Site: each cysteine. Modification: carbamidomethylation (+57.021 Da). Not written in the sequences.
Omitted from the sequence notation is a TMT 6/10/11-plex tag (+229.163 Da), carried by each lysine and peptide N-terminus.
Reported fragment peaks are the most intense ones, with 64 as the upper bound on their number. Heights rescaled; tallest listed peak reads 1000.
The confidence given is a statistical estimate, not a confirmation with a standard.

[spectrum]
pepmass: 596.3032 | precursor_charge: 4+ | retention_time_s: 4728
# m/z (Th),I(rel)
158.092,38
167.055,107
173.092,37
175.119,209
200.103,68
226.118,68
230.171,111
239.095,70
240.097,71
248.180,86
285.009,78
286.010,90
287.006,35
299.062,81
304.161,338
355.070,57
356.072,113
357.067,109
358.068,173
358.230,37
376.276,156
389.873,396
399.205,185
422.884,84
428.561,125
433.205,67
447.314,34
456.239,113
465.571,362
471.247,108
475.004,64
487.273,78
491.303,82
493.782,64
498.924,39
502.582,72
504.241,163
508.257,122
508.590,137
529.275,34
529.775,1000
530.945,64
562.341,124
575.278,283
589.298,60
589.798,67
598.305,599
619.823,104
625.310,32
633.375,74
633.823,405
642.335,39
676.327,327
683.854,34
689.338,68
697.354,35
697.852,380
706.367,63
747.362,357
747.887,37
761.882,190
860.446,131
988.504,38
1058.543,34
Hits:
1. QEATRQDHAQQLATAAEER (confident)
PTMs: only the fixed ones
Calculated monoisotopic mass: 2381.1887 Da
Error: -2.1 ppm
Share of listed intensity explained: 67%
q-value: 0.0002
Protein match: Nuclear mitotic apparatus protein 1 (NUMA1, Q14980)
Position in protein: 574-592
Neutral mass: 2381.184 Da
Order not fixed by the main ion series: A3-D7
Annotation:
529.78  b7 2+
598.31  b8 2+
633.82  b9 2+
697.85  b10 2+
465.57  b10 3+
747.36  y7
304.16  y2
676.33  y6
575.28  y5
175.12  y1
761.88  b11 2+
399.21  b8 3+
504.24  y4
508.59  b11 3+ isotope
860.45  y8
508.26  b11 3+
230.17  tag ion
422.88  b9 3+
487.27  b2
200.10  AQ internal
689.34  b10-NH3 2+
433.21  y3
589.80  b8-NH3 2+
589.30  b8-H2O 2+
642.34  b4-NH3
988.50  y9
158.09  y1-NH3
173.09  AT internal
358.23  b1
1058.54  b7
625.31  b9-NH3 2+

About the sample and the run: The analysed material came from Homo sapiens. Experimental condition: material: lung tissue; clinical group: never-smoker lung adenocarcinoma without EGFR or ALK alteration; extract: tryptic peptides, high-pH reversed-phase fraction, global proteome; fraction: 3. The peptides come from proteins digested with trypsin. How were the spectra acquired? On Q Exactive, using HCD.